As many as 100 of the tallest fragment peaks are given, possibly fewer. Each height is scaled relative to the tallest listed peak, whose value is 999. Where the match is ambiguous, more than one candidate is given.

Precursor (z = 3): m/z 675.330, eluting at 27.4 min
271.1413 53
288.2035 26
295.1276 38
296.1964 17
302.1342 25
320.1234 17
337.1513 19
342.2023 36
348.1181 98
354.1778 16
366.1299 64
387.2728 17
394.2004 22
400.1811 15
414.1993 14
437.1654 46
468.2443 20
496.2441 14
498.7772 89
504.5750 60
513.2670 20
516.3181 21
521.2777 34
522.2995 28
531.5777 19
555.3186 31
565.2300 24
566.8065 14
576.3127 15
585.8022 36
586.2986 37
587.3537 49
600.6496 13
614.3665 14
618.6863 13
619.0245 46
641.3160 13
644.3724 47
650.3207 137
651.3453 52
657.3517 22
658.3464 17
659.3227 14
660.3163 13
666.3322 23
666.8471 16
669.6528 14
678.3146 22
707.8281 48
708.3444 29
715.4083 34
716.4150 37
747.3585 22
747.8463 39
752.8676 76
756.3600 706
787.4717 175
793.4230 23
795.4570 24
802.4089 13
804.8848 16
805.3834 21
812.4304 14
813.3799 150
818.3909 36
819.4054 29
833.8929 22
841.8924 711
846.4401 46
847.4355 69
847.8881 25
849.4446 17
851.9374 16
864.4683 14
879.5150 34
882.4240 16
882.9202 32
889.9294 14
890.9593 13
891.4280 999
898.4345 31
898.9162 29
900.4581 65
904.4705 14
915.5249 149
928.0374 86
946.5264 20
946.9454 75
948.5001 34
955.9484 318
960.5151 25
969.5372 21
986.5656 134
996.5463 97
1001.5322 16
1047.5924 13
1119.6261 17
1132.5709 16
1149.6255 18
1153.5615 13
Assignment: IEVGNPDEEAYREIFSR
Assignment confidence: 99%
Competing matches: n/a
Modifications: none; Explained intensity: 59%; Bond coverage: 11 of 16; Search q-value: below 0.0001; Protein: ATPase AAA-type core domain-containing protein (MXAN_2986, Q1D828); Precursor neutral mass: 2022.968 Da
Annotation: [(522.2995, "y4+"), (651.3453, "y5+"), (521.2777, "y8++"), (585.8022, "y9++"), (650.3207, "y10++"), (707.8281, "y11++"), (756.3600, "y12++"), (813.3799, "y13++"), (841.8924, "y14++"), (891.4280, "y15++"), (955.9484, "y16++"), (342.2023, "b3+"), (513.2670, "b5+"), (1153.5615, "y9-NH3+"), (641.3160, "y10-H2O++"), (747.3585, "y12-H2O++"), (747.8463, "y12-NH3++"), (882.4240, "y15-H2O++"), (882.9202, "y15-NH3++"), (946.9454, "y16-H2O++"), (496.2441, "b5-NH3+"), (678.3146, "b12-H2O++"), (669.6528, "p-NH3+++"), (271.1413, "internal-VGN"), (400.1811, "internal-EVGN"), (586.2986, "y9++ M+1")]

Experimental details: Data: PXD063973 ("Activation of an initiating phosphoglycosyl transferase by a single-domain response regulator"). In terms of species, the sample is from Myxococcus xanthus DK 1622. Conditions of this sample: strain: DK1622 background; material: cells. Digestion was done with trypsin. Measured on Orbitrap Exploris 480 (HCD).